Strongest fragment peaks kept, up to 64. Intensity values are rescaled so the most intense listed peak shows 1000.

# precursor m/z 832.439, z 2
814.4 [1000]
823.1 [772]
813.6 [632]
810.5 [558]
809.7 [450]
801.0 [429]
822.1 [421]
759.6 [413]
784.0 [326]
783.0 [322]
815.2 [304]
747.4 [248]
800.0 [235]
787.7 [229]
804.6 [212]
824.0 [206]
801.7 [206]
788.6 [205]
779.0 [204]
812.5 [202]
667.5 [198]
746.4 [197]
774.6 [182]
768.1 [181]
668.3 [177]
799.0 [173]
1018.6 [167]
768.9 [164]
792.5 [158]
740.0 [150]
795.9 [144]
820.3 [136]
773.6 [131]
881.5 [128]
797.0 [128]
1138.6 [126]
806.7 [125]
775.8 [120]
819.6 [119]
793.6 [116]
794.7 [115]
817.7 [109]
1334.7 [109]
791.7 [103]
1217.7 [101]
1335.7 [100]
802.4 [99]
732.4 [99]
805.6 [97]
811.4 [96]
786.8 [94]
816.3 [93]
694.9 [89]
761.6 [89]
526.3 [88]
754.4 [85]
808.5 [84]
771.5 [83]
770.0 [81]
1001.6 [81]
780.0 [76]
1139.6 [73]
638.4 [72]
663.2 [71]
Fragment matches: 526.3 -> y4; 663.2 -> y5 +H; 810.5 -> y6 +F; 881.5 -> y7 +A; 1018.6 -> y8 +H; 1217.7 -> y10 +AQ; 1001.6 -> b9; 1138.6 -> b10 +H; 638.4 -> b11++ +H; 759.6 -> b13++ +LE; 823.1 -> precursor-H2O++; 811.4 -> y6 isotope; 1139.6 -> b10 isotope
Rank 1: IAYVAQHAFHHLEK
Est. probability: 99%
Calculated mass: 1662.8631 Da
Explained intensity: 21%
Observed mass: 1662.863 Da

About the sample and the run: Sample from Chlamydomonas reinhardtii. Experimental condition: run type: fraction series; material: whole cells; fraction: 50. The sample was digested using trypsin. Which fragmentation method? CID. Fragment tolerance: 0.5 m/z.